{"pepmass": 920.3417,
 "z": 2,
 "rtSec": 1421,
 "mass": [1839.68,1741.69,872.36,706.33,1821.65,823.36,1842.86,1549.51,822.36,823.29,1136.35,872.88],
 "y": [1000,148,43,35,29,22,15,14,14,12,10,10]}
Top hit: HGS[+79.9663]FHEDEDPIGS[+79.9663]PR, 60%
Neutral mass: 1838.669 Da
Ions assigned:
706.33,y6
823.29,y13 2+
1839.68,parent

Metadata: The biological material was derived from Homo sapiens. The sample: strain: HEK293T; material: cell lysate; extract: TiO2 phosphopeptide enrichment; genotype: GFP only (control). The protease here was trypsin.